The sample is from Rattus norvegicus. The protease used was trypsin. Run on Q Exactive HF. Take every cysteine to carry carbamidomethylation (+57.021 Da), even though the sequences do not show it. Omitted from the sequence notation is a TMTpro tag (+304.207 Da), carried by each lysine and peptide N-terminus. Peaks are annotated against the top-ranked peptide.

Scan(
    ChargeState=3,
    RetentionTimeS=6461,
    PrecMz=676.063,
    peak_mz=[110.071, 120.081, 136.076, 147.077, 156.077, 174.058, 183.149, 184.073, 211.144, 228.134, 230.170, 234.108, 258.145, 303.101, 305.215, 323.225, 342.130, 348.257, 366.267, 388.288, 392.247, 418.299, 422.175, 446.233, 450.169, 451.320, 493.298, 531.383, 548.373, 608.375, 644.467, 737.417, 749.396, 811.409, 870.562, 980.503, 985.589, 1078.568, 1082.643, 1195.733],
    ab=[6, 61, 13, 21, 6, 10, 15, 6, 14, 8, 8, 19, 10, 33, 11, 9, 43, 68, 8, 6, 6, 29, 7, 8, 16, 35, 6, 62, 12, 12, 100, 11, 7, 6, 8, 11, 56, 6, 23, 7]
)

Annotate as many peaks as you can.
147.077 is y1 +Q | 234.108 is y2 +S | 418.299 is b1 +L | 531.383 is b2 +L | 644.467 is b3 +L | 870.562 is b5 +PE | 985.589 is b6 +D | 1082.643 is b7 +P | 1195.733 is b8 +L | 183.149 is internal-LP-CO | 211.144 is internal-LP | 228.134 is internal-LN | 258.145 is internal-ISG | 342.130 is internal-PED | 305.215 is cleaved tag

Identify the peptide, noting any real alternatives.
LLLPEDPLISGLLNSQ, secure

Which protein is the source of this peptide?
Fatty acid synthase (Fasn, P12785), residues 1202 to 1217.